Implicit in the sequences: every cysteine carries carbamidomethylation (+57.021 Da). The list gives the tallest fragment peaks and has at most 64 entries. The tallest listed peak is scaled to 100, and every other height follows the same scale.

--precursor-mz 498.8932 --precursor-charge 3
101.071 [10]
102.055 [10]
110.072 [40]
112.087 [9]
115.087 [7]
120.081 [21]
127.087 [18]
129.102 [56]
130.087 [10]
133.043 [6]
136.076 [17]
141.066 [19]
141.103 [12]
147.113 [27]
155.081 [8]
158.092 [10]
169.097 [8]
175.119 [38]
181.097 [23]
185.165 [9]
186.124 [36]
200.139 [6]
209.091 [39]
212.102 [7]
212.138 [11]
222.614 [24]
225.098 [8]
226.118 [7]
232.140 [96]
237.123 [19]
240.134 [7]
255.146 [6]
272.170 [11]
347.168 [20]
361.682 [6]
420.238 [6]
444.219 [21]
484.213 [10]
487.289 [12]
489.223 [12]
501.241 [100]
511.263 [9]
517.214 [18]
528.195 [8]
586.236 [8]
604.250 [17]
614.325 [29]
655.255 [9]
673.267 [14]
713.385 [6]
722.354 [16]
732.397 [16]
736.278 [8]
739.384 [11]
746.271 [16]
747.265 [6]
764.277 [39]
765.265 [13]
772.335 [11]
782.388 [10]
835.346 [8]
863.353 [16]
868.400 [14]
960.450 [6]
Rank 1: EPGGGHSCVIGPDGR
Confidence in the match: 90%
Modifications: only the fixed ones; Formula: C60H95N21O22S; Monoisotopic mass: 1493.6681 Da; Matched intensity: 52%; From protein: Arylacetonitrilase (B23G1.100, V5IPE4); Measured neutral mass: 1493.658 Da; Residues whose order the peaks leave open: E1-H6, S7-V9
Explained peaks: 102.055 = a(1), 110.072 = immonium H, 112.087 = immonium R-NH3, 127.087 = int PG-CO, 133.043 = immonium C(cam), 155.081 = int PG, 158.092 = y(1)-NH3, 175.119 = y(1), 209.091 = b(2)-H2O, 212.102 = int PGG, 222.614 = y(4)²⁺, 225.098 = int HS, 232.140 = y(2), 347.168 = y(3), 444.219 = y(4), 484.213 = y(5)-NH3, 501.241 = y(5), 517.214 = b(6)-H2O, 604.250 = b(7)-H2O, 614.325 = y(6), 764.277 = b(8)-H2O, 863.353 = b(9)-H2O, 960.450 = y(9)

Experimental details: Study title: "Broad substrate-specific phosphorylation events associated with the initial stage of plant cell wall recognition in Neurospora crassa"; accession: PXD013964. Sampled organism(s): Neurospora crassa. Sample conditions: strain: FGSC 2489; genotype: wild type; medium: Vogel's salts, pre-grown on 2% sucrose; treatment: glucomannodextrins; dose: 2 mM; time: 2 minute. Peptides were generated by digestion with trypsin. Data acquired on Q Exactive.